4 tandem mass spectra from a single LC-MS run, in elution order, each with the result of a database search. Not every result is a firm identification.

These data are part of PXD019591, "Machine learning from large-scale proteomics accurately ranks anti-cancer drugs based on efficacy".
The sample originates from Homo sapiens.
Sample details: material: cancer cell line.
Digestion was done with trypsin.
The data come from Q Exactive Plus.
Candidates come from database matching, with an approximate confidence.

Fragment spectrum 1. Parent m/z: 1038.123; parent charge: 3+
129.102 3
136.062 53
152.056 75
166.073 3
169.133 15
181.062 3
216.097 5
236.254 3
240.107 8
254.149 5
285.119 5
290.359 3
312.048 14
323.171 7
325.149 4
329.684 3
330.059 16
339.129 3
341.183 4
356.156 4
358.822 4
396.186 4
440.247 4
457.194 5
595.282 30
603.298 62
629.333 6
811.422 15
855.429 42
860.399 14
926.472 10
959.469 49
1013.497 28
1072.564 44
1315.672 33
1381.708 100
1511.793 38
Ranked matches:
- SQS[Phospho]SERGN[Deamidated]DQESSQPVGSVIVQEPTEEK	low
- SQS[Phospho]SERGNDQ[Deamidated]ESSQPVGSVIVQEPTEEK	very low
- SQS[Phospho]SERGNDQESSQ[Deamidated]PVGSVIVQEPTEEK	very low
Neutral mass: 3111.347 Da
Identified fragments under the best match: y1-H2O (129.102) | b2 (216.097) | int(PVG) (254.149) | b3-H3PO4 (285.119) | int(PVGS) (341.183) | int(PVGSV) (440.247) | int(EPTE) (457.194) | y5 (603.298) | y15-H2O 2+ (811.422) | y16-NH3 2+ (855.429) | y7 (860.399) | y8 (959.469) | y12 (1315.672) | y14 (1511.793)

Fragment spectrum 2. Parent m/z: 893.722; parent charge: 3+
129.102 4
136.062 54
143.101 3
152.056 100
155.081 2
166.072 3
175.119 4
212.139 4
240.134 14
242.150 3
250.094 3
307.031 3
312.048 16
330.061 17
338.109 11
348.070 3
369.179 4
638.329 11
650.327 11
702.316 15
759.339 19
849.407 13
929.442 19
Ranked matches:
- S[Phospho]GLEEPGKDGDGQTLAN[Deamidated]GLGPGGDSNR	low
Neutral mass: 2678.144 Da
Identified fragments: y1 (175.119) | b3-H3PO4 (240.134) | b3 (338.109) | b4-H3PO4 (369.179) | y7 (702.316) | y8 (759.339) | y10 (929.442)

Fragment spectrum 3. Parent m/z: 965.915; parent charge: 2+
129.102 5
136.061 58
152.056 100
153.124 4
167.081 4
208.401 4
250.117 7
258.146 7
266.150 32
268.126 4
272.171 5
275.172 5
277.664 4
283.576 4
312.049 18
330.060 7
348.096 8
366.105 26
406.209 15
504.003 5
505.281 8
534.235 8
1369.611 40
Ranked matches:
- PTS[Phospho]PVSTDSNMSAAVMQK	medium
- PT[Phospho]SPVSTDSNMSAAVMQK	very low
These differ only in where the modification sits.
Neutral mass: 1929.815 Da
Identified fragments under the best match: y1-H2O (129.102) | y2-NH3 (258.146) | b3-H3PO4 (268.126) | y2 (275.172) | b3-H2O (348.096) | b3 (366.105) | y3 (406.209) | y4 (505.281) | y13 (1369.611)

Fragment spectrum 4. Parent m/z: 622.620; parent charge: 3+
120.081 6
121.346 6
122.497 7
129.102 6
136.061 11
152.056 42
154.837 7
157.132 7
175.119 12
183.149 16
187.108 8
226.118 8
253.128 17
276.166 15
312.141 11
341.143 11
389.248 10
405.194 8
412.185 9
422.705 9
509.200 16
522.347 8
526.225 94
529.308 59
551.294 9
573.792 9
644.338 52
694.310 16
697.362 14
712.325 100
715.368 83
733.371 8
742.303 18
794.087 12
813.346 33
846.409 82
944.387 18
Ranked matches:
- VSPQDANPLMAN[Deamidated]GT[Phospho]LTR	medium
Neutral mass: 1864.838 Da
Identified fragments: y1 (175.119) | b2 (187.108) | int(PQ) (226.118) | y2 (276.166) | int(PQD) (341.143) | y3 (389.248) | int(PQDAN) (526.225) | y5-H3PO4 (529.308) | y6-H3PO4 (644.338) | b7-H2O (694.310) | b7 (712.325) | y7-H3PO4 (715.368) | y6 (742.303) | y7 (813.346) | y8-H3PO4 (846.409) | y8 (944.387)